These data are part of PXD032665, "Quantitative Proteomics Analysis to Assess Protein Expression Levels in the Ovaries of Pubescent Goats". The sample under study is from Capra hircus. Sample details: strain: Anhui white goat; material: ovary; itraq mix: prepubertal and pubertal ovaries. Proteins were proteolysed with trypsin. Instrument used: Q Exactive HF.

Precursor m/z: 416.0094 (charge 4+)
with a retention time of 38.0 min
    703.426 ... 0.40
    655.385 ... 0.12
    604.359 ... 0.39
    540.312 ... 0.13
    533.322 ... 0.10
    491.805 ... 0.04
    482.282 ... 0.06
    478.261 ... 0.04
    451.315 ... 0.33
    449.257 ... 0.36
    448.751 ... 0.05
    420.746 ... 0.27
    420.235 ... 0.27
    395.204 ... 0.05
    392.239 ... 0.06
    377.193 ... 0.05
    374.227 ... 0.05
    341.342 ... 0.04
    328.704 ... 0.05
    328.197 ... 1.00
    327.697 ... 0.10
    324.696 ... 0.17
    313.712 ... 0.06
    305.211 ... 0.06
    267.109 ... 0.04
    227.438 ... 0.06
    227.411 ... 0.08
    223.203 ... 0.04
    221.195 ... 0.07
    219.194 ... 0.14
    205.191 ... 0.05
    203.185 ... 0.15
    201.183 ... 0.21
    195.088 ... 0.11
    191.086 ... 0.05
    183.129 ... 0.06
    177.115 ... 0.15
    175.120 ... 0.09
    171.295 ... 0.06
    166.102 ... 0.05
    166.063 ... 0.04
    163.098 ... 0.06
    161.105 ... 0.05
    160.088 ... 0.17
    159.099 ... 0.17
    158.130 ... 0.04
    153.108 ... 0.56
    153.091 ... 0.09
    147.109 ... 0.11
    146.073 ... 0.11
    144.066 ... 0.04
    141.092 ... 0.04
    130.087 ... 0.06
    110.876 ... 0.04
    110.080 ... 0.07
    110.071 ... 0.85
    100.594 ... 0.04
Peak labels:
* 451.315 = y1 +K(itraq8)
* 420.235 = b1 +(itraq8)-D
* 533.322 = b2 +L
* 604.359 = b3 +A
* 703.426 = b4 +V
* 420.746 = b5++ +H
* 449.257 = b6++ +G
* 540.312 = b8-H2O++
* 392.239 = a1
* 395.204 = internal HGIS
* 110.071 = imm(H)
* 305.211 = cleaved tag
Proposed peptide: (itraq8)-DLAVHGISIK(itraq8) 99%
Modified residues: an iTRAQ 8-plex tag on the N-terminus and an iTRAQ 8-plex tag on K10 | Molecular formula: C61[13C]14H129N19[15N]2O20 | Monoisotopic mass: 1660.0133 Da | Precursor mass error: -2.9 ppm | Measured neutral mass: 1660.008 Da | Residues the ladder does not order: I7-I9